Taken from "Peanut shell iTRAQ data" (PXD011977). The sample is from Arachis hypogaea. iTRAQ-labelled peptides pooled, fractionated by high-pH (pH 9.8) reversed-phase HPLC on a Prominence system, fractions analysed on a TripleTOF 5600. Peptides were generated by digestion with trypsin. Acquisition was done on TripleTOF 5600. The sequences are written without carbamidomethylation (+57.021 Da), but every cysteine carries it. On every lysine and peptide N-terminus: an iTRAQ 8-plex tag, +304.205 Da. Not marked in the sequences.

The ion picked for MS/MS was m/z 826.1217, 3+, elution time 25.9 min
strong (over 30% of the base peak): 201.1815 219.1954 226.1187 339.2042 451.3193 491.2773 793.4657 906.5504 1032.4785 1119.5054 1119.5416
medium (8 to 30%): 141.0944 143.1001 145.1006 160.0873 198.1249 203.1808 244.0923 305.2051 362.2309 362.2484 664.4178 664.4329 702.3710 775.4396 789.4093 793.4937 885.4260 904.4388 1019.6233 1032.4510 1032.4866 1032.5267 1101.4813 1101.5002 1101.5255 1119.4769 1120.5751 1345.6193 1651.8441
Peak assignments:
491.28,b(2)
226.12,int(PQ)
451.32,y(1)
1119.51,b(8)
906.55,y(5)
339.20,int(PQL)
793.47,y(4)
702.37,b(4)
664.43,y(3)
789.41,b(5)
362.23,b(1)
1019.62,y(6)
1101.50,b(8)-H2O
1032.49,b(7)
885.43,b(6)-H2O
198.12,int(PQ-CO)
244.09,int(NE)
Likeliest peptide: GEPNSNESPQLLLENVK
Assignment confidence: almost certain, 99%
Other contenders: none
Formula: C93[13C]14H178N28[15N]2O36; Theoretical neutral mass: 2475.3430 Da; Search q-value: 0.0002; Stretches of unproven order: P3-N4, N6-E7, P9-L11, N15-V16